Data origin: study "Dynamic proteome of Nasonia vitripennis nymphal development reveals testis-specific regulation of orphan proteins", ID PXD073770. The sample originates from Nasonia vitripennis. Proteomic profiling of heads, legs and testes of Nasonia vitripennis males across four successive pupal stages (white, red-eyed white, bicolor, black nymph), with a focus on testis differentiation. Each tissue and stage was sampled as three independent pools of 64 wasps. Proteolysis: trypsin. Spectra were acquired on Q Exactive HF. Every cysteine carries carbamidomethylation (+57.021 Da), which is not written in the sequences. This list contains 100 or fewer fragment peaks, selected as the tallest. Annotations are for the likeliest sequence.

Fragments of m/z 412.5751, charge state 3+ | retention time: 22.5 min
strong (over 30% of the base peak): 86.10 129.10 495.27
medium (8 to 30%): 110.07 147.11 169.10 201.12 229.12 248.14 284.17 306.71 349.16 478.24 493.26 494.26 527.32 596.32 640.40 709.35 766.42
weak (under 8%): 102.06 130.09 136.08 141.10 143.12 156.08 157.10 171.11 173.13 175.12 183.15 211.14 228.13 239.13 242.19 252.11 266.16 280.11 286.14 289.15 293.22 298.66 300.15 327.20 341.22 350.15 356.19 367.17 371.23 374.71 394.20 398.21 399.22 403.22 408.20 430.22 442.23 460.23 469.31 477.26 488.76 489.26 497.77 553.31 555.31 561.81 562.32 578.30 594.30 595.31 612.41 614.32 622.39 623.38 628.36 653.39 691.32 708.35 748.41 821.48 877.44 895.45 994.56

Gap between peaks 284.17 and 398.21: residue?
The interval measures 114.04 and matches asparagine (N), residue mass 114.04.

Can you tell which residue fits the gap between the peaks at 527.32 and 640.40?
They sit 113.08 apart, and that matches leucine or isoleucine (L/I) (residue mass 113.08).

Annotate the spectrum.
y1 +K 147.11
y2 +H 284.17
y3 +N 398.21
y4 +P 495.27
y4++ 248.14
y5 +T 596.32
y5++ 298.66
y7 +GL 766.42
y8 +E 895.45
y9++ +V 497.77
y10++ +K 561.81
b2 +LK 242.19
b5 +VEG 527.32
b6 +L 640.40
b7++ +T 371.23
y1-H2O 129.10
y1-NH3 130.09
y2-H2O 266.16
y4-H2O 477.26
y4-NH3 478.24
y5-H2O 578.30
y7-H2O 748.41
y7-H2O++ 374.71
y9-H2O++ 488.76
y10-NH3++ 553.31
b6-H2O 622.39
b8-NH3 821.48
a6 612.41
internal-GL-CO 143.12
internal-GL 171.11
internal-VE-CO 201.12
internal-VE 229.12
internal-NH 252.11
internal-VEG 286.14
internal-EGL 300.15
internal-PNH 349.16
internal-VEGL 399.22
L/I immonium 86.10
E immonium 102.06
H immonium 110.07
y10++ isotope 562.32

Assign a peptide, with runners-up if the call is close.
* LKVEGLTPNHK (prob. 99%)